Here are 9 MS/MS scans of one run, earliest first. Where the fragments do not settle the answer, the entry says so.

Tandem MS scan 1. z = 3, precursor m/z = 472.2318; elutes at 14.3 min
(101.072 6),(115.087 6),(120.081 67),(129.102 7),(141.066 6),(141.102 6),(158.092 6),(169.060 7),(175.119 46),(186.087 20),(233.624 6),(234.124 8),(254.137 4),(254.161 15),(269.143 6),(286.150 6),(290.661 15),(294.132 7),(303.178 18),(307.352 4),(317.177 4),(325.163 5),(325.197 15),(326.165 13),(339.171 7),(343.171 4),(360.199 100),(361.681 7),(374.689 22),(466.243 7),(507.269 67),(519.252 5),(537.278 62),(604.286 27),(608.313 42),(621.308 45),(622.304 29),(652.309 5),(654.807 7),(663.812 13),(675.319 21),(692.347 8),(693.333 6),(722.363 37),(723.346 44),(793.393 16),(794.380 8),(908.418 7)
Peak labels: 175.119: y1, 303.178: y2, 360.199: y3, 507.269: y4, 254.137: y4 2+, 621.308: y5, 692.347: y6, 325.197: b3, 537.278: b5, 269.143: b5 2+, 608.313: b6, 723.346: b7, 794.380: b8, 908.418: b9, 158.092: y1-NH3, 286.150: y2-NH3, 343.171: y3-NH3, 604.286: y5-NH3, 675.319: y6-NH3, 663.812: y12-NH3 2+, 141.102: a2, 186.087: int AN, 254.161: int PR, 466.243: int PRPD, 652.309: int PRPDAN(deam), 101.072: Q immonium, 120.081: F immonium
Ranking:
1. APRPDAN(deam)ANFGQR | moderate
2. APRPDANAN(deam)FGQR | very low
The doubt is over which residue is modified.
Protein's organism: Caulobacter vibrioides

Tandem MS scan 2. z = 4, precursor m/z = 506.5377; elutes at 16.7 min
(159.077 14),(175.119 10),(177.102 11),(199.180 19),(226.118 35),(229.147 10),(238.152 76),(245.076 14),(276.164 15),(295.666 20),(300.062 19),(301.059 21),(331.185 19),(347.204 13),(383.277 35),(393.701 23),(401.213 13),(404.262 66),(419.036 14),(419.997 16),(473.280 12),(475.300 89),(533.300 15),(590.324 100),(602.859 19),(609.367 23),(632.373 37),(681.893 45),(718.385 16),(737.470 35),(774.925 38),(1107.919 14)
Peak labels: 404.262: y3, 475.300: y4, 238.152: y4 2+, 590.324: y5, 295.666: y5 2+, 331.185: y6 2+, 718.385: y7, 383.277: b3, 609.367: b5, 737.470: b6, 602.859: b10 2+, 681.893: b12 2+, 774.925: b14 2+, 229.147: y4-H2O 2+, 401.213: y8-H2O 2+, 473.280: b8-NH3 2+, 199.180: a2, 159.077: int TG, 226.118: int PQ
Ranking:
1. LIRPEKPQIETGADATRK | very high
Elemental formula: C87H151N27O28 | Precursor error: -0.2 ppm | Matched intensity: 75% | Protein's organism: Caulobacter vibrioides | Termini: one end was not made by the enzyme

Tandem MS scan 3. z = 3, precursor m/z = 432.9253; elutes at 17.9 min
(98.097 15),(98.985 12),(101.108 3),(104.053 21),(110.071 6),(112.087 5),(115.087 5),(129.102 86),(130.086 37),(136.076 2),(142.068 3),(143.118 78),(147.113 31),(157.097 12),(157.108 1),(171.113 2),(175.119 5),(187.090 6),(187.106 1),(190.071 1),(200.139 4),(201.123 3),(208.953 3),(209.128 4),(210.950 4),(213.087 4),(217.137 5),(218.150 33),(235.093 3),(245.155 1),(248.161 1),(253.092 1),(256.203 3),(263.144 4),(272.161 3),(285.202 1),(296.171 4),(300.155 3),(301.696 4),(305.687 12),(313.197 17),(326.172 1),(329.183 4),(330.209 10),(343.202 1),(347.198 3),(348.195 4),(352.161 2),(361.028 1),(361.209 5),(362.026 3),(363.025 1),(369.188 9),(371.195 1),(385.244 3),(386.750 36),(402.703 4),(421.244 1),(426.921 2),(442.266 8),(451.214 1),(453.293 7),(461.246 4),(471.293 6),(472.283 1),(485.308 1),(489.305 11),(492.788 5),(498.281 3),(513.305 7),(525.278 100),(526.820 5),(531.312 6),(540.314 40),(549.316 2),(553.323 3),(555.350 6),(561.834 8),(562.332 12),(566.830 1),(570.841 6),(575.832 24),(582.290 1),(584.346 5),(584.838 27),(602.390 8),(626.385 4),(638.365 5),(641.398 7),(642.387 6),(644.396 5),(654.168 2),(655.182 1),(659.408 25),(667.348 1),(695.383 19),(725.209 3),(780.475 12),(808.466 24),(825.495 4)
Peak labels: 147.113: y1, 218.150: y2, 361.209: y3, 489.305: y4, 245.155: y4 2+, 602.390: y5, 301.696: y5 2+, 659.408: y6, 330.209: y6 2+, 386.750: y7 2+, 492.788: y9 2+, 570.841: y10 2+, 157.097: b2, 313.197: b3, 525.278: b5, 263.144: b5 2+, 638.365: b6, 695.383: b7, 348.195: b7 2+, 808.466: b8, 540.314: b10 2+, 575.832: b11 2+, 130.086: y1-NH3, 200.139: y2-H2O, 201.123: y2-NH3, 343.202: y3-H2O, 471.293: y4-H2O, 641.398: y6-H2O, 642.387: y6-NH3, 561.834: y10-H2O 2+, 562.332: y10-NH3 2+, 296.171: b3-NH3, 531.312: b10-H2O 2+, 566.830: b11-H2O 2+, 129.102: a2, 285.202: a3, 780.475: a8, 426.921: precursor-H2O 3+, 143.118: int LG-CO, 171.113: int LG, 213.087: int PD, 272.161: int KE(me), 326.172: int PDL, 369.188: int RPD, 385.244: int LKE(me), 442.266: int GLKE(me), 101.108: K immonium, 112.087: R-NH3 immonium
Ranking:
1. GVRPDLGLKE(me)AK | low
2. GVRPDLGLK(me)EAK | low
The doubt is over which residue is modified.
Protein's organism: Caulobacter vibrioides

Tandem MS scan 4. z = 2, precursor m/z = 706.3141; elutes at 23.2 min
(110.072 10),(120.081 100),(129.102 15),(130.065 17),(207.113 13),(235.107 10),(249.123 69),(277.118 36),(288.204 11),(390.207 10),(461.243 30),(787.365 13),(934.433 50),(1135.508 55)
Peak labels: 390.207: y3, 461.243: y4, 787.365: y7, 934.433: y8, 1135.508: y10, 277.118: b2, 249.123: a2, 120.081: F immonium
Ranking:
1. FESNFN(-nh3)TQATNR | very low

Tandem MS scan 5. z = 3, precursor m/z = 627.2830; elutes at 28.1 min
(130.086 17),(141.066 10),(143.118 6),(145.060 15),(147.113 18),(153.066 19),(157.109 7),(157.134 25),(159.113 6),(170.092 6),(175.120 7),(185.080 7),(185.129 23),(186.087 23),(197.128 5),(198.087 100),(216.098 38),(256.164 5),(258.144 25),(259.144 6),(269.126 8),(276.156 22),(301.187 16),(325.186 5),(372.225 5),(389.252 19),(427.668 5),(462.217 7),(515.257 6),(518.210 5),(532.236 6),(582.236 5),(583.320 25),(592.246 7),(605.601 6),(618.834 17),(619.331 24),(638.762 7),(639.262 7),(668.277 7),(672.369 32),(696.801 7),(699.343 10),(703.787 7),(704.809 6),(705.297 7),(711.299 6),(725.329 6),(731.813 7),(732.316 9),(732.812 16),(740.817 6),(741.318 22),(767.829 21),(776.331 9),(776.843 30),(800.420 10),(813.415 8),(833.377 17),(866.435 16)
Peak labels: 147.113: y1, 276.156: y2, 462.217: y4, 800.420: y7, 705.297: y12 2+, 740.817: y13 2+, 776.331: y14 2+, 145.060: b2, 216.098: b3, 130.086: y1-NH3, 258.144: y2-H2O, 731.813: y13-H2O 2+, 767.829: y14-NH3 2+, 198.087: b3-H2O, 256.164: int ALA, 732.316: y13-H2O 2+ iso1
Ranking:
1. GSALAAVEGRDPQIGEEK plus an iron(III) ion in place of three protons (+52.911 Da), site not determined | high
Protein's organism: Caulobacter vibrioides

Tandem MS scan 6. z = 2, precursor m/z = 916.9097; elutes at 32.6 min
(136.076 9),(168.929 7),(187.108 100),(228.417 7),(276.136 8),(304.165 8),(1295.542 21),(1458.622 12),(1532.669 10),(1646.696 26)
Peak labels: 187.108: y2, 1295.542: y11, 1458.622: y12, 304.165: b3, 1532.669: b13, 1646.696: b14, 276.136: int GFA, 136.076: Y immonium
Ranking:
1. VGFAYTDTDRENYNPA | high
Elemental formula: C80H113N21O29 | Precursor error: +1.9 ppm | Matched intensity: 93% | Protein's organism: Caulobacter vibrioides | Termini: one end was not made by the enzyme

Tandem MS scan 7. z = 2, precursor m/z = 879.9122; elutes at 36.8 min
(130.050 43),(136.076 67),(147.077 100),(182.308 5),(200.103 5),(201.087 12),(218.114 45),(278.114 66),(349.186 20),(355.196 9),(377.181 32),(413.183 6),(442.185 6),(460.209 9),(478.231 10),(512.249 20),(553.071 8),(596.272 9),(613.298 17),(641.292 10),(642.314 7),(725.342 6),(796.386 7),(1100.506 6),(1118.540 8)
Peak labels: 147.077: y1, 218.114: y2, 1118.540: y12, 278.114: b3, 377.181: b4, 641.292: b6, 130.050: y1-NH3, 200.103: y2-H2O, 201.087: y2-NH3, 349.186: a4, 613.298: a6, 355.196: int PSVA, 136.076: Y immonium
Ranking:
1. GGYVYTPSVASAETASAQ | high
Elemental formula: C76H115N19O29 | Precursor error: -0.5 ppm | Matched intensity: 81% | Protein's organism: Caulobacter vibrioides | Termini: one end was not made by the enzyme

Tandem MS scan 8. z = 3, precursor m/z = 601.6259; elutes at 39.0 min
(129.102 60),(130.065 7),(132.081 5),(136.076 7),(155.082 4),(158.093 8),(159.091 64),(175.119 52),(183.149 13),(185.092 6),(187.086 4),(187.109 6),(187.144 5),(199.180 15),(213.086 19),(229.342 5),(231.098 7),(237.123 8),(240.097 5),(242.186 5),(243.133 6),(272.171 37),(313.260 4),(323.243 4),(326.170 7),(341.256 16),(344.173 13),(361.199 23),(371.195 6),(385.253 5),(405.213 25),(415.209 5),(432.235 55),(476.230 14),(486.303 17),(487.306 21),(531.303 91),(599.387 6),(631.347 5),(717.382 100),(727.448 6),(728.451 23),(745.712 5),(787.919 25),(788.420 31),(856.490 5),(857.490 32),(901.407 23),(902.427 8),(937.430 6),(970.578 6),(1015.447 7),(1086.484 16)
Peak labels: 175.119: y1, 361.199: y2, 432.235: y3, 531.303: y4, 717.382: y5, 788.420: y6, 242.186: b2, 341.256: b3, 901.407: b9, 1015.447: b10, 1086.484: b11, 158.093: y1-NH3, 344.173: y2-NH3, 415.209: y3-NH3, 323.243: b3-H2O, 313.260: a3, 187.109: int VS, 159.091: W immonium
Ranking:
1. KIVSDGN(-nh3)GM(ox)NAWVAWR | low
2. KIVSDGNGM(ox)N(-nh3)AWVAWR | very low
The doubt is over which residue is modified.

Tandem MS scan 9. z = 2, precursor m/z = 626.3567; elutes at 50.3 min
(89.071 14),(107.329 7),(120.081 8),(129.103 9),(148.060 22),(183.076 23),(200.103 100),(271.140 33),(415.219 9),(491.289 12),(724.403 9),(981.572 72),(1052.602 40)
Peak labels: 148.060: y1, 415.219: y4, 981.572: y9, 491.289: y9 2+, 1052.602: y10, 200.103: b2, 271.140: b3, 724.403: b7, 183.076: b2-NH3
Ranking:
1. AQAPSLRIPGLE | high
Elemental formula: C55H94N16O17 | Precursor error: +0.4 ppm | Matched intensity: 90% | Protein's organism: Caulobacter vibrioides | Termini: one end was not made by the enzyme

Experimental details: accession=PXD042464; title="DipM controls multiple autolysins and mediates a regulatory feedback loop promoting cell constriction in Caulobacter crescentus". Organism of origin: Caulobacter vibrioides. The study maps protein interaction partners of the cell-division regulator DipM and its autolysin targets in Caulobacter crescentus by crosslinking co-immunoprecipitation and mass spectrometry. These runs belong to the SdpA-FLAG bait experiment, in which the FLAG-tagged lytic transglycosylase SdpA is compared with an untagged SdpA control strain. Conditions of this sample: strain: NA1000 derivative; material: cells; extract: anti-FLAG co-immunoprecipitation after formaldehyde crosslinking. Protease for the digest: trypsin. Spectra were acquired by HCD fragmentation; the instrument was Q Exactive Plus.